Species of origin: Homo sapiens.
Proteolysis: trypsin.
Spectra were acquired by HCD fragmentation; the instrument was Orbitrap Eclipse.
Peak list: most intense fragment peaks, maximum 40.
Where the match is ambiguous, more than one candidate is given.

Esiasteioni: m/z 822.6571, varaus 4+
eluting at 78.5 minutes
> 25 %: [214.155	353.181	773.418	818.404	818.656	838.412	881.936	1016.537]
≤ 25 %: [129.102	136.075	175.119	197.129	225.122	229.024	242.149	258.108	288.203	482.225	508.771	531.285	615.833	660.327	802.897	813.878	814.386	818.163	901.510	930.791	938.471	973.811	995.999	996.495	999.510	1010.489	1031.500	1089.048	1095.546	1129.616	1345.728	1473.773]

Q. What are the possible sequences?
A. QLQELEDKQNADISAMQDTIN(deam)KLENELR (high, 99%)

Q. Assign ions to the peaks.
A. 1016.537 y8; 881.936 y15²⁺; 214.155 a2; 818.656 precursor-NH3⁴⁺ M+1; 818.404 precursor-NH3⁴⁺; 773.418 y6; 353.181 b3-NH3; 838.412 y14²⁺; 482.225 b4-NH3; 996.495 y17²⁺ M+1; 901.510 y7; 242.149 b2; 288.203 y2; 258.108 internal-QE; 818.163 precursor-H2O⁴⁺; 1129.616 y9; 508.771 y8²⁺; 225.122 b2-NH3; 995.999 y17²⁺; 802.897 y13²⁺; 938.471 y16²⁺; 660.327 y5; 1473.773 y12; 1031.500 y18²⁺; 531.285 y4; 615.833 y10²⁺; 175.119 y1; 1095.546 b9-NH3; 999.510 y8-NH3

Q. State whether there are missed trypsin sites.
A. Uncut after K8 and K22; total 2.

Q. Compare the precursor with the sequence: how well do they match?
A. Theoretical m/z = 822.6570, thus error = +0.2 ppm.

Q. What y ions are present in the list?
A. y1, y2, y4, y5, y6, y7, y8, y9, y10, y12, y13, y14, y15, y16, y17 and y18.

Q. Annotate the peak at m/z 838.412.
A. mz=838.412; ion=y14²⁺; description=the last 14 residues (AMQDTINKLENELR), charge 2+